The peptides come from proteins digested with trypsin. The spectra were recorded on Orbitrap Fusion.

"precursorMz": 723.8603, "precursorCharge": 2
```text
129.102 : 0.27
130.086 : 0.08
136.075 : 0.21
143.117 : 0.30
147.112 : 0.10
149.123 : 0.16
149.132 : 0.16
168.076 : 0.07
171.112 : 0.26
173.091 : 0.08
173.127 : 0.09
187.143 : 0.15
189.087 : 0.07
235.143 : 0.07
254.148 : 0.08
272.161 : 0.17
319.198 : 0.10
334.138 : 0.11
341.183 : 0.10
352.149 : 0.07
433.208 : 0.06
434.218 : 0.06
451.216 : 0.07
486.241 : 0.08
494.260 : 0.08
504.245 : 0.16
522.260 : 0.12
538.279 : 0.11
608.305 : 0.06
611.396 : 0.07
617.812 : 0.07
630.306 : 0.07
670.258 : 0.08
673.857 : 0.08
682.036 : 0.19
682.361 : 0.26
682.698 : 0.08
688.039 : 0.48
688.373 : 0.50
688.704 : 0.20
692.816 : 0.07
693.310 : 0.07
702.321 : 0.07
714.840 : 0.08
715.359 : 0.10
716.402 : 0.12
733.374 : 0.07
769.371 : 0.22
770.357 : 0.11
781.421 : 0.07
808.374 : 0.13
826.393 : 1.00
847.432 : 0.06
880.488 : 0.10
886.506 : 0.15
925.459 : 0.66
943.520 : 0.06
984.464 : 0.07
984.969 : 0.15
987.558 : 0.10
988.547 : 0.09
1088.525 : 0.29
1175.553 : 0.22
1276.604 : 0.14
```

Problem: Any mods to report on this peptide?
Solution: No, nothing to report.

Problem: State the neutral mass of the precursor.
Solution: 1445.706 Da. Working: subtract the proton mass 1.00728 from the m/z, then multiply by 2.

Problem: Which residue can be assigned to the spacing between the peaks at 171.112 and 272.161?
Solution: It works out to 101.049, which fits threonine (T) (residue mass 101.048).

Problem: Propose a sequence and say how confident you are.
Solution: VATSYVGSFTDTAK (confidence 99%)

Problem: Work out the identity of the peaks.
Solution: 826.393 -> y8, 925.459 -> y9, 143.117 -> a2, 1088.525 -> y10, 129.102 -> y1-H2O, 171.112 -> b2, 769.371 -> y7, 1175.553 -> y11, 136.075 -> Y immonium, 272.161 -> b3, 504.245 -> b5-H2O, 1276.604 -> y12, 808.374 -> y8-H2O, 522.260 -> b5, 334.138 -> TSY-H2O internal, 147.112 -> y1, 341.183 -> b4-H2O, 319.198 -> y3, 130.086 -> y1-NH3, 494.260 -> a5, 254.148 -> b3-H2O, 173.091 -> AT internal, 189.087 -> TS internal, 451.216 -> TSYV internal, 352.149 -> TSY internal, 434.218 -> y4

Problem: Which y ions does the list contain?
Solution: y1, y3, y4, y7, y8, y9, y10, y11 and y12.

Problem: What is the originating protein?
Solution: BMP family ABC transporter substrate-binding protein (WMQ36_01310, A0ABV1D0S0, Enterocloster hominis), residues 231 to 244.

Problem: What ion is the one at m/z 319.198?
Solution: m/z 319.198 is assigned as y3, that is, the last 3 residues (TAK), charge 1+.

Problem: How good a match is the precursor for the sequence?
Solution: The calculated m/z equals 723.8592; accordingly, the error equals +1.5 ppm.